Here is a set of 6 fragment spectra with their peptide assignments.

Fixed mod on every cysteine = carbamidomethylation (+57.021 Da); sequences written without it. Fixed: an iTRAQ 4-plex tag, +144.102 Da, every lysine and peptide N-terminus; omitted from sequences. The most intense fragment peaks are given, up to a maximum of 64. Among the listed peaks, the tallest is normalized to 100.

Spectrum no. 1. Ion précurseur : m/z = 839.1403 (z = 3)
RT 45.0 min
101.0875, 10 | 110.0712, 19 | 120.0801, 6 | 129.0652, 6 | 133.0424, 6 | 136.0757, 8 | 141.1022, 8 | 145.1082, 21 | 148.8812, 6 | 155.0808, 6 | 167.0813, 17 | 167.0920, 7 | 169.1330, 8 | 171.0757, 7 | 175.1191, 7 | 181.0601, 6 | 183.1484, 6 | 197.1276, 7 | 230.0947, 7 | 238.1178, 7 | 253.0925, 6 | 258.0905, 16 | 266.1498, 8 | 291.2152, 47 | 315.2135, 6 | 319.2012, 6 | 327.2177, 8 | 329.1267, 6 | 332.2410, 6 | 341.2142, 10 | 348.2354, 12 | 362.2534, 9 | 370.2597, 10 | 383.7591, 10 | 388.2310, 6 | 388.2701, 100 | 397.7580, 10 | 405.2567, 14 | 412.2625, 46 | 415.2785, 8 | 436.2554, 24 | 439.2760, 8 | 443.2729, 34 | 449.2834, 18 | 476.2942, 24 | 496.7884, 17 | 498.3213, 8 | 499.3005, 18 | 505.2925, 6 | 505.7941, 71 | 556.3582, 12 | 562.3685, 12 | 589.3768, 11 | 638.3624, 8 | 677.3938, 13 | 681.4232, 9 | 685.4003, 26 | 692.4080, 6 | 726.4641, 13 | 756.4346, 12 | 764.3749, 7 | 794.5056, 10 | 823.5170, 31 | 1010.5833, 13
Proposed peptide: KTYITDPVSAPCAPPLQPK (highly likely, 90%)
Modifications: only the fixed ones; Monoisotopic mass: 2514.3882 Da; Precursor mass error: +4.3 ppm; From protein: Lipoma-preferred partner (LPP, Q93052); Observed mass: 2514.399 Da
Fragment matches:
- 133.04: C(cam) immonium
- 136.08: Y immonium
- 169.13: int(PV-CO)
- 197.13: int(PV)
- 230.09: int(PC-CO)
- 258.09: int(PC)
- 266.15: int(APP)
- 291.22: y1+
- 315.21: y4++
- 329.13: int(APC)
- 341.21: b3++
- 370.26: y2-H2O+
- 388.27: y2+
- 397.76: b4++
- 412.26: y6++
- 436.26: int(PPLQ)
- 439.28: b5-H2O++
- 496.79: b6-H2O++
- 498.32: y3-H2O+
- 499.30: y3-NH3+
- 505.79: b6++
- 638.36: b9-H2O++
- 681.42: b3+
- 726.46: y5+
- 794.51: b4+
- 823.52: y6+
- 1010.58: b6+

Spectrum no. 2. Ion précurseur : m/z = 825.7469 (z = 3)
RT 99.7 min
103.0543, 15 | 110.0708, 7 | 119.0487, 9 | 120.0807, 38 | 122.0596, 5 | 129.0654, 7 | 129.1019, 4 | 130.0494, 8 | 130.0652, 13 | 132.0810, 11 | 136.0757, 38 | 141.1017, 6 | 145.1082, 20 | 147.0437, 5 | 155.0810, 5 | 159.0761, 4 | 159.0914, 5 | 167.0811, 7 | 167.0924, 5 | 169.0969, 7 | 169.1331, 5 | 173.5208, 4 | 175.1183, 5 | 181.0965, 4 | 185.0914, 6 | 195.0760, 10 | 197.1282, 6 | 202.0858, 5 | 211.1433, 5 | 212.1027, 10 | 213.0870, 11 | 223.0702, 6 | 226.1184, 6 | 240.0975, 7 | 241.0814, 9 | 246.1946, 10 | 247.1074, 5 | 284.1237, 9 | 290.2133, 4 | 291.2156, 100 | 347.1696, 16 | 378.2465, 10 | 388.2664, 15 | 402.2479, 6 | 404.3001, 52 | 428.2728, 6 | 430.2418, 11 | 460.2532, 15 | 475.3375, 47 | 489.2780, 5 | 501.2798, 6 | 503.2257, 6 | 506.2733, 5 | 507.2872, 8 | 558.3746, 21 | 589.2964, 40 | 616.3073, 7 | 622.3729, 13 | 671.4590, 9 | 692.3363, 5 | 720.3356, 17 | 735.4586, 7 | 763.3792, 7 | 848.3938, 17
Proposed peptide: SDLEMQYETLQEELM(ox)ALK (almost certain, 99%)
Modifications: oxidation on M15; Monoisotopic mass: 2474.2164 Da; Precursor mass error: +1.0 ppm; From protein: Keratin, type I cytoskeletal 9 (KRT9, P35527); Observed mass: 2474.219 Da
Fragment matches:
- 136.08: Y immonium
- 145.11: tag ion
- 291.22: y1+
- 347.17: b2+
- 404.30: y2+
- 460.25: b3+
- 475.34: y3+
- 558.37: y4-CH4SO+
- 589.30: b4+
- 622.37: y4+
- 671.46: y5-CH4SO+
- 720.34: b5+
- 735.46: y5+
- 848.39: b6+

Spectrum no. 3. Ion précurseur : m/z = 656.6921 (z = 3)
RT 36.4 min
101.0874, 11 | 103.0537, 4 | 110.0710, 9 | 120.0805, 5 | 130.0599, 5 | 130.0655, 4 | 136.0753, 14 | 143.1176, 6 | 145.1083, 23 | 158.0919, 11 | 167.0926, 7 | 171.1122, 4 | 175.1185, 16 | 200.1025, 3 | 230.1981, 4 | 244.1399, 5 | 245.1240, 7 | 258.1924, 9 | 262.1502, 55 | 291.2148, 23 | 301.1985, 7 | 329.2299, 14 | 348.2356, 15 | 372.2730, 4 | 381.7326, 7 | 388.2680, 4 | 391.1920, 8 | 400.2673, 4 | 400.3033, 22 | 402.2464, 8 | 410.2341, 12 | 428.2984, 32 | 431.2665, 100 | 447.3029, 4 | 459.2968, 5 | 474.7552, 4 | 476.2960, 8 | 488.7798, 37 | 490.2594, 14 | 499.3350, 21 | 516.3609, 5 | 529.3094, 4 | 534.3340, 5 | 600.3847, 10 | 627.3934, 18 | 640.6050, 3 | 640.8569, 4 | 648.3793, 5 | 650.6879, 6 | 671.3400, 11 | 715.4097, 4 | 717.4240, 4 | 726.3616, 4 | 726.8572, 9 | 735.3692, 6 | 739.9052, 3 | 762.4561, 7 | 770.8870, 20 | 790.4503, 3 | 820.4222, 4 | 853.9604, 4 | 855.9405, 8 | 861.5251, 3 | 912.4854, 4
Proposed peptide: IAVAQYSDDVKVESR (almost certain, 99%)
Modifications: only the fixed ones; Monoisotopic mass: 1967.0567 Da; Precursor mass error: -1.2 ppm; From protein: Collagen alpha-3(VI) chain (COL6A3, P12111); Observed mass: 1967.054 Da
Fragment matches:
- 136.08: Y immonium
- 143.12: int(AV-CO)
- 145.11: tag ion
- 158.09: y1-NH3+
- 171.11: int(AV)
- 175.12: y1+
- 200.10: int(AQ)
- 230.20: a1+
- 244.14: y2-H2O+
- 245.12: y2-NH3+
- 258.19: b1+
- 262.15: y2+
- 329.23: b2+
- 372.27: int(VK)
- 381.73: y5++
- 391.19: y3+
- 400.30: a3+
- 428.30: b3+
- 431.27: y6++
- 488.78: y7++
- 490.26: y4+
- 499.34: b4+
- 600.38: int(VKVE)
- 627.39: b5+
- 650.69: precursor-H2O+++
- 671.34: y10++
- 726.36: y11-H2O++
- 726.86: y11-NH3++
- 735.37: y11++
- 739.91: b11++
- 762.46: y5+
- 770.89: y12++
- 790.45: b6+
- 820.42: y13++
- 853.96: b13++
- 855.94: y14++
- 861.53: y6+

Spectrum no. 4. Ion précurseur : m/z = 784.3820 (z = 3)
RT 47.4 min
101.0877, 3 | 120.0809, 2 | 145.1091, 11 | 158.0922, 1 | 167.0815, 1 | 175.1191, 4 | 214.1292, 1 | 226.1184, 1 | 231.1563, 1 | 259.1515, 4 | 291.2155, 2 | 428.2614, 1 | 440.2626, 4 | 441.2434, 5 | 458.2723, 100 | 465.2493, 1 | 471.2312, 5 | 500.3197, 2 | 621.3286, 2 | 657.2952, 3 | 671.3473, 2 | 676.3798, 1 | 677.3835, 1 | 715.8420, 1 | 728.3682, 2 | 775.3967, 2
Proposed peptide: NPDADKGPWCFTTDPSVR (highly likely, 90%)
Modifications: only the fixed ones; Monoisotopic mass: 2350.1256 Da; Precursor mass error: -0.6 ppm; From protein: Plasminogen (PLG, P00747); Observed mass: 2350.124 Da
Fragment matches:
- 120.08: F immonium
- 145.11: tag ion
- 158.09: y1-NH3+
- 175.12: y1+
- 231.16: a1+
- 259.15: b1+
- 440.26: y4-H2O+
- 441.24: y4-NH3+
- 458.27: y4+
- 465.25: b6++
- 471.23: b3+
- 657.30: b5+
- 671.35: int(PDADK)
- 728.37: int(PDADKG)
- 775.40: y7+

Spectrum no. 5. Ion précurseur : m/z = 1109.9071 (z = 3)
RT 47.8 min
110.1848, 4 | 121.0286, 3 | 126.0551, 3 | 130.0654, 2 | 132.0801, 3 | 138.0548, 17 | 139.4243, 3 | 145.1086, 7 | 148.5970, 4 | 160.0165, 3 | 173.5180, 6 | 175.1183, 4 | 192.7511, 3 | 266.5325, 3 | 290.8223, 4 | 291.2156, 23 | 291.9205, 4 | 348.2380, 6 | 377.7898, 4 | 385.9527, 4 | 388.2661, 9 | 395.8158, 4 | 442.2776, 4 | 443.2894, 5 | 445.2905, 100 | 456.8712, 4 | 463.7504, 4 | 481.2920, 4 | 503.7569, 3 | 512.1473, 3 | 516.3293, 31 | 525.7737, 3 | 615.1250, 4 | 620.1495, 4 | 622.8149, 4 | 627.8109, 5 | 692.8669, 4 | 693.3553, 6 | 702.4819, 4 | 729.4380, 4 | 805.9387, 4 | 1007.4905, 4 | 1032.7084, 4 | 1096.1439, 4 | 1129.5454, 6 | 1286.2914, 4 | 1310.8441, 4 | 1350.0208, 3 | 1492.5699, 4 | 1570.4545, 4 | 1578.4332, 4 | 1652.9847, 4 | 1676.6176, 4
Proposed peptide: NHKEEMSQLTGQNSGDVNVEINVAPGK (highly likely, 90%)
Modifications: only the fixed ones; Monoisotopic mass: 3326.6890 Da; Precursor mass error: +3.1 ppm; From protein: Keratin, type I cytoskeletal 9 (KRT9, P35527); Observed mass: 3326.699 Da
Fragment matches:
- 145.11: tag ion
- 291.22: y1+
- 348.24: y2+
- 445.29: y3+
- 463.75: b5++
- 516.33: y4+
- 627.81: b8-H2O++
- 693.36: b9++
- 729.44: y6+
- 1129.55: b18++

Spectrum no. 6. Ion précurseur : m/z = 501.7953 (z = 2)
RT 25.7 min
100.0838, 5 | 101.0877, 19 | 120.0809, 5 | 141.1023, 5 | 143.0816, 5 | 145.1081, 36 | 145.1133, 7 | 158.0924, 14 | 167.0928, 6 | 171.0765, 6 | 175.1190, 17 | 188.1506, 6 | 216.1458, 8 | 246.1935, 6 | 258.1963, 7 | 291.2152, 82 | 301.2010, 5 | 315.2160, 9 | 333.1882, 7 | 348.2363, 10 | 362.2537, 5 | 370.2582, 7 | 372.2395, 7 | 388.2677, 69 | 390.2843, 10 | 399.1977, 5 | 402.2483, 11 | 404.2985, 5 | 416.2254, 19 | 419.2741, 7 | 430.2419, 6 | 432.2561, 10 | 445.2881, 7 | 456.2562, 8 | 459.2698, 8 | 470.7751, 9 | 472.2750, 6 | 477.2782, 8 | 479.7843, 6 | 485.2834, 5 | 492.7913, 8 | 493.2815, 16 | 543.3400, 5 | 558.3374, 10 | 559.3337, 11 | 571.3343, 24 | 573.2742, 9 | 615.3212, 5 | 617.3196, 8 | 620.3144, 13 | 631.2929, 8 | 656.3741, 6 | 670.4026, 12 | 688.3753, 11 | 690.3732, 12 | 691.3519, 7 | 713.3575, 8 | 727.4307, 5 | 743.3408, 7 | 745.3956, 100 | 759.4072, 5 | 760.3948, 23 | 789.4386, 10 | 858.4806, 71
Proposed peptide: LGGQAVGTR (almost certain, 99%)
Modifications: only the fixed ones; Monoisotopic mass: 1001.5740 Da; Precursor mass error: +2.1 ppm; From protein: Laminin subunit alpha-5 (LAMA5, O15230); Observed mass: 1001.576 Da
Fragment matches:
- 145.11: tag ion
- 158.09: y1-NH3+
- 175.12: y1+
- 258.20: b1+
- 315.22: b2+
- 333.19: y3+
- 372.24: b3+
- 432.26: y4+
- 485.28: y5-H2O+
- 492.79: precursor-H2O++
- 493.28: precursor-NH3++
- 543.34: a5+
- 571.33: b5+
- 670.40: b6+
- 688.38: y7+
- 727.43: b7+
- 745.40: y8+

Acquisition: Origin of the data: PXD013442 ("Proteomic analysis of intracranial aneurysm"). Origin (species): Homo sapiens. The study examines the proteomic basis of intracranial aneurysm formation, rupture and subsequent cerebral vasospasm. Pooled brain vessel tissue and serum from three patient subgroups with intracranial aneurysm and a control group without cerebrovascular disorder were compared by iTRAQ labelling, with each run holding all four groups. Conditions of this sample: material: brain vessel tissue; groups in itraq mix: control and three intracranial aneurysm subgroups (pooled). Proteins were subjected to digestion with trypsin. MS2 spectra: HCD, acquired on LTQ Orbitrap.